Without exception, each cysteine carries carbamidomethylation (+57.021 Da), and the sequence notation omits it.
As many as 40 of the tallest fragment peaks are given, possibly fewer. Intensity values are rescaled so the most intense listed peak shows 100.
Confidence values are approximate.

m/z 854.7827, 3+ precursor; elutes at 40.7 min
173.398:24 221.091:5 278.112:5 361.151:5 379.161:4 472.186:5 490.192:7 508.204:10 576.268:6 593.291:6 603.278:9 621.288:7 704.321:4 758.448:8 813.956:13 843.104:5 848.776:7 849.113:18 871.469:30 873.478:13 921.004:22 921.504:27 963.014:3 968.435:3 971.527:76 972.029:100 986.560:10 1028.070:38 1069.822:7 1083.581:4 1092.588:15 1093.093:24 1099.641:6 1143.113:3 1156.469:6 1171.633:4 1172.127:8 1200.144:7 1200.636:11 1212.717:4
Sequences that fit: {"YGGTEITVDGEDLLILN(+0.98)GRDVLAK": 0.98}
Modified residues: deamidation on N17; Chemical formula: C112H184N28O40; Error: +1.5 ppm; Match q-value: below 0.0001; Protein: Co-chaperonin GroES (groS1, A0A0D8FX15); Protein positions: 71-94; Organism: Ferrimicrobium acidiphilum; Residues the ladder does not order: G10-L14, G18-K24
Ions assigned:
m/z 221.091: b2
m/z 278.112: b3
m/z 361.151: b4-18
m/z 379.161: b4
m/z 490.192: b5-18
m/z 508.204: b5
m/z 593.291: a6
m/z 603.278: b6-18
m/z 621.288: b6
m/z 704.321: b7-18
m/z 758.448: y7
m/z 813.956: y15^2+
m/z 848.776: parent-18^3+
m/z 849.113: parent-17^3+
m/z 871.469: y16^2+
m/z 873.478: y8
m/z 921.004: y17^2+
m/z 921.504: y17^2+ iso1
m/z 963.014: y18-17^2+
m/z 971.527: y18^2+
m/z 972.029: y18^2+ iso1
m/z 986.560: y9
m/z 1028.070: y19^2+
m/z 1083.581: y20-18^2+
m/z 1092.588: y20^2+
m/z 1093.093: y20^2+ iso1
m/z 1099.641: y10
m/z 1143.113: y21^2+
m/z 1171.633: y22^2+
m/z 1172.127: y22^2+ iso1
m/z 1200.144: y23^2+
m/z 1200.636: y23^2+ iso1

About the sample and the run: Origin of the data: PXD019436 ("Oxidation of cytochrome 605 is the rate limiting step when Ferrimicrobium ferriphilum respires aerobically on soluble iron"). The analysed material came from Ferrimicrobium acidiphilum DSM 19497. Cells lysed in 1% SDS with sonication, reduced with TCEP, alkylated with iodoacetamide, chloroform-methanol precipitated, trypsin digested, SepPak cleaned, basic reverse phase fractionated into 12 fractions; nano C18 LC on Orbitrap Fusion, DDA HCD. Conditions of this sample: run type: fraction series; strain: DSM 19497; material: cells; fraction: basic reverse phase fraction 09. Protease used: trypsin. The fragmentation method was HCD, and the measurements were made on Orbitrap Fusion.